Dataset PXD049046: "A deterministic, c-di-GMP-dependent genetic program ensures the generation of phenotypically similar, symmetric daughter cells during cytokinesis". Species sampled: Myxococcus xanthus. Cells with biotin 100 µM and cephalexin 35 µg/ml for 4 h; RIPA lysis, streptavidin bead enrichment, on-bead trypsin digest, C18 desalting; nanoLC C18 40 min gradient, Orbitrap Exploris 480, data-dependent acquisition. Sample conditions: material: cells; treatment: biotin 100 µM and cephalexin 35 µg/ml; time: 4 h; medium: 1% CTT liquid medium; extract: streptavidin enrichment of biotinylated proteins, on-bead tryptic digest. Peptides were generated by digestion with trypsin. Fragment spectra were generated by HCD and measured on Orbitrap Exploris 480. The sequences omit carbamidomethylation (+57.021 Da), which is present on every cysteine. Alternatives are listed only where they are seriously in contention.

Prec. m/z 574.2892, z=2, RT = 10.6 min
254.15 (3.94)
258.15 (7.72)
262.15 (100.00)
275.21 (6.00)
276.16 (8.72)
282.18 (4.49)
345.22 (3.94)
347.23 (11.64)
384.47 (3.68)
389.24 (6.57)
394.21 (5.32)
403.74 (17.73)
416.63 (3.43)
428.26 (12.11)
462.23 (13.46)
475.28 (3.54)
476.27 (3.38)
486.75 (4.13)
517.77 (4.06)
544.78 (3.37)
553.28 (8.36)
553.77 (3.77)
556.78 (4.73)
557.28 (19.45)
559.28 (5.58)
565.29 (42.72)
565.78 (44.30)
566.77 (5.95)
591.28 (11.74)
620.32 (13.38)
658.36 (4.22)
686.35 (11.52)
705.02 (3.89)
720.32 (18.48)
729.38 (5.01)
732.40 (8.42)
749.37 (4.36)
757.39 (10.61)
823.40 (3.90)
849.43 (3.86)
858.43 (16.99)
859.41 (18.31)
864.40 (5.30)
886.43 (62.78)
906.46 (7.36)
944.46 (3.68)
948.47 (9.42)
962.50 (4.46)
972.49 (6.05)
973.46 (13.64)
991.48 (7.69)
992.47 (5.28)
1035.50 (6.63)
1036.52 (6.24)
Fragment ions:
b3-H2O 254.15
y2 262.15
b4 428.26
y4 462.23
y8-NH3²⁺ 486.75
precursor-H2O²⁺ 565.29
precursor-NH3²⁺ 565.78
y5 591.28
b6 686.35
y6 720.32
b7 757.39
a8 858.43
b8 886.43
y8-NH3 972.49
b9 973.46
Ranking:
1. ASIREEAESR (secure)
Molecular formula: C45H78N16O19; Mass error: +0.8 ppm; Explained intensity: 59%; Cleavages seen: 6 of 9